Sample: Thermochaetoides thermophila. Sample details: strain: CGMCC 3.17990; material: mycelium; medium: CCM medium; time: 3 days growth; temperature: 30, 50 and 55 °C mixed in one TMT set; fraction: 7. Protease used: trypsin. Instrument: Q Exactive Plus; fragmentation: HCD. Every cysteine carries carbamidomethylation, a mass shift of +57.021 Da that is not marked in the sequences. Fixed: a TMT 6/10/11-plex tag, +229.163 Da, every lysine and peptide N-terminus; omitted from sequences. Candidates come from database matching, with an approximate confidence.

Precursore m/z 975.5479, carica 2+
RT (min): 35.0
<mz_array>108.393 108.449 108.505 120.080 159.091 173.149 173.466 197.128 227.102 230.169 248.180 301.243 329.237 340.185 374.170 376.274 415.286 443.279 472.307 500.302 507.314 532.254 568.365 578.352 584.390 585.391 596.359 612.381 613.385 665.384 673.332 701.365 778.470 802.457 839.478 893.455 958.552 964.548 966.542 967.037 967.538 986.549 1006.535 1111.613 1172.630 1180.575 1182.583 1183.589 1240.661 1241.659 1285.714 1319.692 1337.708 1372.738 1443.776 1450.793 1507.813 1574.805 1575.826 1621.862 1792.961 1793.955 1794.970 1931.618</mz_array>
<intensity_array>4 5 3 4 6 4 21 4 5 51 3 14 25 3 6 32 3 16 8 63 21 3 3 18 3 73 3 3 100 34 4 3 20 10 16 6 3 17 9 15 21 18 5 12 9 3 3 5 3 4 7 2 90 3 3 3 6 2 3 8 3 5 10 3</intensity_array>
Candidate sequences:
1) VNGIPEFWLSAMK, 99%
Monoisotopic mass: 1949.0850 Da
Precursor error: -1.9 ppm
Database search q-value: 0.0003
Order not fixed by the main ion series: none
Annotation: 120.080 is F immonium; 159.091 is W immonium; 227.102 is internal PE; 230.169 is intact tag; 301.243 is a_1; 329.237 is b_1; 340.185 is internal IPE; 374.170 is internal PEF; 376.274 is y_1; 415.286 is a_2; 443.279 is b_2; 472.307 is a_3; 500.302 is b_3; 507.314 is y_2; 578.352 is y_3; 585.391 is a_4; 596.359 is b_4-NH3; 613.385 is b_4; 665.384 is y_4; 673.332 is internal PEFWL; 778.470 is y_5; 839.478 is b_6; 958.552 is a_7; 964.548 is y_6; 966.542 is precursor-H2O++; 967.037 is precursor-NH3++; 967.538 is precursor-NH3++ 13C; 986.549 is b_7; 1111.613 is y_7; 1172.630 is b_8; 1240.661 is y_8; 1241.659 is y_8 13C; 1285.714 is b_9; 1319.692 is y_9-H2O; 1337.708 is y_9; 1372.738 is b_10; 1443.776 is b_11; 1450.793 is y_10; 1507.813 is y_11; 1574.805 is b_12; 1621.862 is y_12